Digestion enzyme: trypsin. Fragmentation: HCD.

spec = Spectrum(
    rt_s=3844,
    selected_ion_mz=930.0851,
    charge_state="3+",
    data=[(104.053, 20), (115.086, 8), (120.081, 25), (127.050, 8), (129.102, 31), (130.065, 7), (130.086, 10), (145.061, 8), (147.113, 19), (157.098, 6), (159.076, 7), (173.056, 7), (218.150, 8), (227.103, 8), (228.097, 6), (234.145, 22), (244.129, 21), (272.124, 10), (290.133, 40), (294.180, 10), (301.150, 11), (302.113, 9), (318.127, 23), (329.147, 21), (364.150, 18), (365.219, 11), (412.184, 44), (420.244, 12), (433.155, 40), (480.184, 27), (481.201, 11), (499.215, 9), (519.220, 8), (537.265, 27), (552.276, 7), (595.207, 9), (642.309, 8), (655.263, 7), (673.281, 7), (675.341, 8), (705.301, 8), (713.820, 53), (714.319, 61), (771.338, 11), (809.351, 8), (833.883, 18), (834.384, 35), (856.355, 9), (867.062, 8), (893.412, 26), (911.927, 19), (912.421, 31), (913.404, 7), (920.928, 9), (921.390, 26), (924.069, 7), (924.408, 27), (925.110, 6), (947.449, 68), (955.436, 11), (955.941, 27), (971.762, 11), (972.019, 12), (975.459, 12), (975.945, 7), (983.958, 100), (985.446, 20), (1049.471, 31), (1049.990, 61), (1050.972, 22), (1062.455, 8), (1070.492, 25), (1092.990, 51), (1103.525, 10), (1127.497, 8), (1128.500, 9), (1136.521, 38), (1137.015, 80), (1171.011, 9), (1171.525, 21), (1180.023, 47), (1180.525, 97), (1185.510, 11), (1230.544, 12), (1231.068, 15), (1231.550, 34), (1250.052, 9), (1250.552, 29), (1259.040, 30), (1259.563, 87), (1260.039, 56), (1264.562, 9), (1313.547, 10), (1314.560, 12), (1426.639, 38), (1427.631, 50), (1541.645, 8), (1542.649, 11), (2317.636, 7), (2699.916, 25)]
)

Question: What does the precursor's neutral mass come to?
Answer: It comes to 2787.233 Da, via (m/z − 1.00728) × 3.

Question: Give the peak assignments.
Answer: 147.113 -> y1, 234.145 -> y2, 420.244 -> y4, 1103.525 -> y10, 552.276 -> y10++, 675.341 -> y12++, 833.883 -> y15++, 911.927 -> y17++, 955.436 -> y18++, 983.958 -> y19++, 1049.471 -> y20++, 1092.990 -> y21++, 1136.521 -> y22++, 1180.023 -> y23++, 1230.544 -> y24++, 1259.040 -> y25++, 173.056 -> b2, 272.124 -> b3, 329.147 -> b4, 129.102 -> y1-H2O, 130.086 -> y1-NH3, 975.459 -> y19-NH3++, 1127.497 -> y22-H2O++, 1171.011 -> y23-H2O++, 1171.525 -> y23-NH3++, 1250.052 -> y25-H2O++, 1250.552 -> y25-NH3++, 412.184 -> b5-H2O, 499.215 -> b6-H2O, 673.281 -> b8-H2O, 145.061 -> a2, 244.129 -> a3, 301.150 -> a4, 924.069 -> precursor-H2O+++, 924.408 -> precursor-NH3+++, 104.053 -> imm(M), 120.081 -> imm(F), 834.384 -> y15++ 13C, 912.421 -> y17++ 13C, 1137.015 -> y22++ 13C, 1180.525 -> y23++ 13C

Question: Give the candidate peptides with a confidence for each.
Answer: N(deam)GVGTSSSMGSGVSDDVFSSSRHESVSK [almost certain, 99%]

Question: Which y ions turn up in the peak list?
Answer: y1, y2, y4, y10, y12, y15, y17, y18, y19, y20, y21, y22, y23, y24 and y25.

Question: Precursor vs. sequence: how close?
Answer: The error is +2.9 ppm, given a calculated m/z of 930.0824.